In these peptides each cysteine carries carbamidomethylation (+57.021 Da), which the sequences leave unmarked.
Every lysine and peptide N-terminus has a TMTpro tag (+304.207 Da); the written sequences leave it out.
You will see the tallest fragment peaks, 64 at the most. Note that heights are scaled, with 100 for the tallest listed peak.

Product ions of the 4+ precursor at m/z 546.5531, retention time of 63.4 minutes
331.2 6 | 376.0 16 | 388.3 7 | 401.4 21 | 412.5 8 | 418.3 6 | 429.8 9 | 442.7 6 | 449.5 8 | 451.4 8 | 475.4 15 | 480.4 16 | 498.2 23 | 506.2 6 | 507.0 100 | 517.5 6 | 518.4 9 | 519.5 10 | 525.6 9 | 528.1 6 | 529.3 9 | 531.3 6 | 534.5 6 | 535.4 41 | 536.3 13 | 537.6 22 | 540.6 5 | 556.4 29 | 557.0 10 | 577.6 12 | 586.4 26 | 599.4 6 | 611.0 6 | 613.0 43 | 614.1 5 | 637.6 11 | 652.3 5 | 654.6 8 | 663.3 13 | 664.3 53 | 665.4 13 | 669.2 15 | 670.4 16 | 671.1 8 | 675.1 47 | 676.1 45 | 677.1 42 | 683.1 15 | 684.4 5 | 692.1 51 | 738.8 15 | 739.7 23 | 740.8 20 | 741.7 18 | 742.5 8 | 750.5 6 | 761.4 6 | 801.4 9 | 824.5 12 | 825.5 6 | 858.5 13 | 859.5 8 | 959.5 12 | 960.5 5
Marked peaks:
- 388.3: y3
- 535.4: y4
- 664.3: y5
- 801.4: y6
- 401.4: y6^2+
- 858.5: y7
- 959.5: y8
- 480.4: y8^2+
- 586.4: y10^2+
- 449.5: b2^2+
- 507.0: b3^2+
- 556.4: b4^2+
- 613.0: b5^2+
- 663.3: b6^2+
- 692.1: b7^2+
- 637.6: b11^3+
- 518.4: y4-NH3
- 683.1: b7-H2O^2+
- 429.8: y7^2+ or y11^3+
- 536.3: y4 isotope
- 665.4: y5 isotope
- 859.5: y7 isotope
- 960.5: y8 isotope
Best hit: CKDVLTGHEFNVR (confidence 99%)
Molecular formula: C83[13C]14H157N23[15N]4O27S | From protein: Glycerol-3-phosphate dehydrogenase, mitochondrial (Gpd2, P35571) | Species: Rattus norvegicus | Precursor neutral mass: 2182.183 Da

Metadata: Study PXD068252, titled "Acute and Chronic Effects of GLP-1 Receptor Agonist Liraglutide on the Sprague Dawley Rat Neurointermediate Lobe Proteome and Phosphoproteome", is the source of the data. Sample: Rattus norvegicus. Recorded for this sample: material: neurointermediate lobe of pituitary; strain: Sprague Dawley; fraction: 12. Proteins were cut into peptides with trypsin. Fragmentation by CID; spectra measured on Orbitrap Fusion Lumos. MS2 resolution: low (0.5 m/z tolerance).